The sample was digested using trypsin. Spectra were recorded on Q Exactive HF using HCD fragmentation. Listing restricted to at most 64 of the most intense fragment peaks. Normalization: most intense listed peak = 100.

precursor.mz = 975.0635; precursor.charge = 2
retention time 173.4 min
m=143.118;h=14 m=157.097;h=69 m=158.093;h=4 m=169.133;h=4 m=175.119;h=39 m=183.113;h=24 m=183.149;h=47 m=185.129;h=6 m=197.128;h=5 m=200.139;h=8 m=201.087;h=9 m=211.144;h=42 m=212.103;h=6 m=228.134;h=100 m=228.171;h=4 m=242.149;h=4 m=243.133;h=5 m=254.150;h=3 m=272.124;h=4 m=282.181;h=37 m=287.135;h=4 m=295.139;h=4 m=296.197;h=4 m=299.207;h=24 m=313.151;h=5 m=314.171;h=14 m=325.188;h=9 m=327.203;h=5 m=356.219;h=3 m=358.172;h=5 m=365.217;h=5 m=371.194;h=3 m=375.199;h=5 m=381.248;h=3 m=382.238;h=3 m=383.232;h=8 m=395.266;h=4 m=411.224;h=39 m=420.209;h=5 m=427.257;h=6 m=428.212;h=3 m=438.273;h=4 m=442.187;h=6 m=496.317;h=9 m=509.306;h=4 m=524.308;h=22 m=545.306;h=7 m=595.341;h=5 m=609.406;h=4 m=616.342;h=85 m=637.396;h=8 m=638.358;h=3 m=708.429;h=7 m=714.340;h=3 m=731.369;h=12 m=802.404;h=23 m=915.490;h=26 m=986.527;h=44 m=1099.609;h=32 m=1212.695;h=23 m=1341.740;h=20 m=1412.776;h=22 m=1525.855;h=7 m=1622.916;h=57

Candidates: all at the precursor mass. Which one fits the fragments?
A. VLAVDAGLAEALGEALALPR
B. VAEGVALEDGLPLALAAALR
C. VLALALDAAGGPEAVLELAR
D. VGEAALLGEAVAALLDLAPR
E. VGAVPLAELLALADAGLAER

VGAVPLAELLALADAGLAER, labeled E. The matched b and y ions number 1 for A, 1 for B, 1 for C, 3 for D and 17 for E.

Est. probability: 99%
Matched peaks:
157.097	b2
158.093	y1-NH3
169.133	int. VP-CO
175.119	y1
183.149	int. PL-CO
185.129	int. LA
197.128	int. VP
200.139	a3
201.087	int. AE
211.144	int. PL
228.134	b3
242.149	int. AGL
243.133	int. EL
282.181	int. PLA
287.135	y2-NH3
299.207	a4
314.171	int. LAE
325.188	int. GAVP
327.203	b4
356.219	int. ELL
358.172	y3-NH3
371.194	int. ALAD
375.199	y3
381.248	int. AVPL
411.224	int. PLAE
427.257	int. LAEL
524.308	int. PLAEL
545.306	y5
616.342	y6
637.396	int. PLAELL
714.340	y7-NH3
731.369	y7
802.404	y8
915.490	y9
986.527	y10
1099.609	y11
1212.695	y12
1341.740	y13
1412.776	y14
1525.855	y15
1622.916	y16